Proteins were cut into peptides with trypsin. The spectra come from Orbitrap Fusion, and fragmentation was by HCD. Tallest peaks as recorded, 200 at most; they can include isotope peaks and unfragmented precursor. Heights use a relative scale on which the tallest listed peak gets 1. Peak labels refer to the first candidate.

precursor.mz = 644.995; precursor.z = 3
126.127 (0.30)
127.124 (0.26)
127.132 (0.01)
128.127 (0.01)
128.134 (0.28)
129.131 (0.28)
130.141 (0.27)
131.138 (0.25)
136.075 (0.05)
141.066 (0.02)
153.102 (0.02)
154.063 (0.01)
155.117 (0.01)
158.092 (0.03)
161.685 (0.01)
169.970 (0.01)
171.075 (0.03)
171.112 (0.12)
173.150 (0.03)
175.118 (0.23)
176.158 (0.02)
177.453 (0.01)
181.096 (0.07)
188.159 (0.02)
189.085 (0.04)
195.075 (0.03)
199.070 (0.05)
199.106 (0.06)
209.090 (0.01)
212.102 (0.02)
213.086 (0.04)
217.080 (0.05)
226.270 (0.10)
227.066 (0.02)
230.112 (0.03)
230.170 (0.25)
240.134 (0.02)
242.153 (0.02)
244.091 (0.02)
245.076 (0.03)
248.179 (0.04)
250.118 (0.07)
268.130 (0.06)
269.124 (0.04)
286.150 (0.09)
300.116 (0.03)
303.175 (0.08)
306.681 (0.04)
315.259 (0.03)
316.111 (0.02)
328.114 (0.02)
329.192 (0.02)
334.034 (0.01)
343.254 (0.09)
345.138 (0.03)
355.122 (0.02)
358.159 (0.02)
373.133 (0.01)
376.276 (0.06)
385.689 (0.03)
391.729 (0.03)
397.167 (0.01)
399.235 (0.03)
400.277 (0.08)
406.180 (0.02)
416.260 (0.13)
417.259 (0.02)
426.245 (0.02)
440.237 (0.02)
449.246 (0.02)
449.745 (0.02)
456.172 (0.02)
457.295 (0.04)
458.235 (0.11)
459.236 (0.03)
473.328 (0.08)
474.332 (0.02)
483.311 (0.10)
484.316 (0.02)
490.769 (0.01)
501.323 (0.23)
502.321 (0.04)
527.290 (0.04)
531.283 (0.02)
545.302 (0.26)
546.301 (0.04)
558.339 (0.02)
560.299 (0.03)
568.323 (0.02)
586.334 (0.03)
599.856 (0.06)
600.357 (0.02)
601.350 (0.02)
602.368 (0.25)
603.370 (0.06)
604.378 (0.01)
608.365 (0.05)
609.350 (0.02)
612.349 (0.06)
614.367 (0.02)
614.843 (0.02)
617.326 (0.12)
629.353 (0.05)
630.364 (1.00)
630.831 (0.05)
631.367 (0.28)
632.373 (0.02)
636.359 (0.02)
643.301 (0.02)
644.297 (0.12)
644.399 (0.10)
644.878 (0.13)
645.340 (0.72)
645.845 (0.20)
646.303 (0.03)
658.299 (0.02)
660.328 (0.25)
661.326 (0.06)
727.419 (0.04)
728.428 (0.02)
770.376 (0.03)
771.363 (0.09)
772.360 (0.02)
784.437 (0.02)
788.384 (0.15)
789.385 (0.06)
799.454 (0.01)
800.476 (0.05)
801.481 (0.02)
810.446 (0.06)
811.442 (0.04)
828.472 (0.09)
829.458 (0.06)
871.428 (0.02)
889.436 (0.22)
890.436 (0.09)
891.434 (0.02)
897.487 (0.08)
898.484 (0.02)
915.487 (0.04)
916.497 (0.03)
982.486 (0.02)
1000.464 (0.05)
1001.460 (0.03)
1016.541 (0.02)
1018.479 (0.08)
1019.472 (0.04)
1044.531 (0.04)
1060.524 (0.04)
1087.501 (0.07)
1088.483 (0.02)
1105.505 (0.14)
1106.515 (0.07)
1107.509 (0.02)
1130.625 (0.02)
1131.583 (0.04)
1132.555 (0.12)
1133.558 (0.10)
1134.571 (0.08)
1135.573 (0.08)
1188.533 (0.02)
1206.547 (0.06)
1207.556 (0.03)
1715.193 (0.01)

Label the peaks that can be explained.
175.118: y1
303.175: y2
416.260: y3
545.302: y4
660.328: y5
788.384: y6
889.436: y7
1018.479: y8
1105.505: y9
1206.547: y10
343.254: b1
400.277: b2
501.323: b3
630.364: b4
727.419: b5
828.472: b6
915.487: b7
1044.531: b8
158.092: y1-NH3
286.150: y2-NH3
399.235: y3-NH3
527.290: y4-H2O
643.301: y5-NH3
770.376: y6-H2O
771.363: y6-NH3
385.689: y6-H2O++
871.428: y7-H2O
1000.464: y8-H2O
1087.501: y9-H2O
1088.483: y9-NH3
1188.533: y10-H2O
483.311: b3-H2O
612.349: b4-H2O
810.446: b6-H2O
897.487: b7-H2O
315.259: a1
473.328: a3
602.368: a4
1016.541: a8
171.075: internal-TS-H2O
171.112: internal-PT-CO
181.096: internal-PT-H2O
189.085: internal-TS
199.070: internal-SE-H2O
199.106: internal-PT
212.102: internal-TQ-H2O
217.080: internal-SE
227.066: internal-DE-H2O
230.112: internal-TQ
244.091: internal-QD
245.076: internal-DE
345.138: internal-TQD
355.122: internal-QDE-H2O
358.159: internal-DEL
373.133: internal-QDE
230.170: whole tag
126.127: tag reporter
127.124: tag reporter
127.132: tag reporter
128.127: tag reporter
128.134: tag reporter
129.131: tag reporter
130.141: tag reporter
131.138: tag reporter
474.332: a3 M+1
484.316: b3-H2O M+1
546.301: y4 M+1
603.370: a4 M+1
604.378: a4 M+2
631.367: b4 M+1
632.373: b4 M+2
661.326: y5 M+1
728.428: b5 M+1
772.360: y6-NH3 M+1
789.385: y6 M+1
811.442: b6-H2O M+1
890.436: y7 M+1
891.434: y7 M+2
898.484: b7-H2O M+1
916.497: b7 M+1
1001.460: y8-H2O M+1
1106.515: y9 M+1
1107.509: y9 M+2
1207.556: y10 M+1

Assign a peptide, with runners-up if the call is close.
[TMT6plex]-LGTEPTSETQDELQR
Certainty: very high, 99%

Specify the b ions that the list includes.
b1, b2, b3, b4, b5, b6, b7 and b8.

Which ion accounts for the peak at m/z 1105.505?
The peak at m/z 1105.505 comes from y9, that is, the last 9 residues (SETQDELQR), charge 1+.

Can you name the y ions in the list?
y1, y2, y3, y4, y5, y6, y7, y8, y9 and y10.